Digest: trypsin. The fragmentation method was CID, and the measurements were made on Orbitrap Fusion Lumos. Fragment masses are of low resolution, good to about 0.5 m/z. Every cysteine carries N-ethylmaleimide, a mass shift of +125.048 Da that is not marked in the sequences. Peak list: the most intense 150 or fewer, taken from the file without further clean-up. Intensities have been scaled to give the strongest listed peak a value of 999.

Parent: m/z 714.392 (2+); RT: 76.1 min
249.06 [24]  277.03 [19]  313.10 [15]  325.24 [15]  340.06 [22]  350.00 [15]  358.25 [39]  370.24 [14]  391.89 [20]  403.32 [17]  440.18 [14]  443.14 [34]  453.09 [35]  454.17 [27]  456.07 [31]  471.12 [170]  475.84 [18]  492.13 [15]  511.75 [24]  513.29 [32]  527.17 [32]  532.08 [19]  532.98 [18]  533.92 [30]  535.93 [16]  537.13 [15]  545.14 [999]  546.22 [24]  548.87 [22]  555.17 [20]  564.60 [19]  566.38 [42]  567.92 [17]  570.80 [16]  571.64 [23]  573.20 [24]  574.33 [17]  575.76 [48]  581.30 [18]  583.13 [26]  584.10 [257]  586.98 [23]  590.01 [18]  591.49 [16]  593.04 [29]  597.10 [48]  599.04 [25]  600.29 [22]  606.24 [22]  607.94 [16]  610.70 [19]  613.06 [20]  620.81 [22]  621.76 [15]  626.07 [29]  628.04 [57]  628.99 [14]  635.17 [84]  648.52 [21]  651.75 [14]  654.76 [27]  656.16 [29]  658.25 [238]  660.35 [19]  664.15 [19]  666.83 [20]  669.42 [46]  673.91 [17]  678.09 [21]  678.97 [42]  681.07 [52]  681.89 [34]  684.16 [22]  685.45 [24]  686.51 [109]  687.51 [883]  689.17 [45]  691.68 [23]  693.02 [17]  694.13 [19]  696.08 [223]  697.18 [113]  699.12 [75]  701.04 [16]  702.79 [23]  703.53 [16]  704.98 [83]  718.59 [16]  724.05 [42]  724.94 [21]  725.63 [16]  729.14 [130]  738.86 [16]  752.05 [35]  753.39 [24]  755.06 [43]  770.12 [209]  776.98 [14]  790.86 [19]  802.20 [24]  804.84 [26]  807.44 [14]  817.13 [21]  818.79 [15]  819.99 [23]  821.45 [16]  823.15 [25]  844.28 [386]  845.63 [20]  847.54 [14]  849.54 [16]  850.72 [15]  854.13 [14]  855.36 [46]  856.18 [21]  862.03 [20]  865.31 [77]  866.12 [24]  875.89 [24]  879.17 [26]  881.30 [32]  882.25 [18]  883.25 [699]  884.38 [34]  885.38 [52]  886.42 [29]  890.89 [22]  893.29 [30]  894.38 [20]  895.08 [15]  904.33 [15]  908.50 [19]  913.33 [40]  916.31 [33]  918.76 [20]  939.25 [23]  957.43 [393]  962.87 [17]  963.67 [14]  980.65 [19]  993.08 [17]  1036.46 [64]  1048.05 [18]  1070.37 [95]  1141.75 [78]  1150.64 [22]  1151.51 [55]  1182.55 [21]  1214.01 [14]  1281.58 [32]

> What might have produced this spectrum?
1. SAQALIDAIPDSVK 99%

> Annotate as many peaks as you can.
545.14 [y5] | 658.25 [y6] | 729.14 [y7] | 844.28 [y8] | 957.43 [y9] | 1070.37 [y10] | 635.17 [y12(2+)] | 471.12 [b5] | 584.10 [b6] | 699.12 [b7] | 770.12 [b8] | 883.25 [b9] | 1182.55 [b12] | 1281.58 [b13] | 939.25 [y9-H2O] | 340.06 [b4-H2O] | 453.09 [b5-H2O] | 865.31 [b9-H2O] | 443.14 [a5] | 704.98 [prec-H2O(2+)] | 546.22 [y5 M+1] | 866.12 [b9-H2O M+1] | 884.38 [b9 M+1]

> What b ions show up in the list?
b5, b6, b7, b8, b9, b12 and b13.

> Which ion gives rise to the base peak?
m/z 545.14 = y5; the last 5 residues (PDSVK), charge 1+.

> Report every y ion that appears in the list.
y5, y6, y7, y8, y9, y10 and y12.